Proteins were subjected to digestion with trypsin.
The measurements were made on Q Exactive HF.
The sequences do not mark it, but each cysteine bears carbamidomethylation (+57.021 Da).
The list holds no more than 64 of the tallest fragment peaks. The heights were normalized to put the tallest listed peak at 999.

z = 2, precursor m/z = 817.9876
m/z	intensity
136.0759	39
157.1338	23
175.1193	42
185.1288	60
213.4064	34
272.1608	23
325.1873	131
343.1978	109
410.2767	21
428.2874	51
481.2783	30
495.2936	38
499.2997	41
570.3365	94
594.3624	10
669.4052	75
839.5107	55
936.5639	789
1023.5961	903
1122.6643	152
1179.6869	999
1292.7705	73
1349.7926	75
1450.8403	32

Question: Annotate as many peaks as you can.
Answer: 175.1193 (y1 +R), 499.2997 (y5), 570.3365 (y6 +A), 669.4052 (y7 +V), 839.5107 (y9 +GL), 936.5639 (y10 +P), 1023.5961 (y11 +S), 1122.6643 (y12 +V), 1179.6869 (y13 +G), 1292.7705 (y14 +I), 1349.7926 (y15 +G), 343.1978 (b4), 325.1873 (b4-H2O), 495.2936 (b6-H2O), 594.3624 (b7-H2O), 157.1338 (LA-CO internal), 185.1288 (LA internal)

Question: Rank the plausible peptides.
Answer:
1. TLAGIGVSPGLVAGPVAR, confident, 99%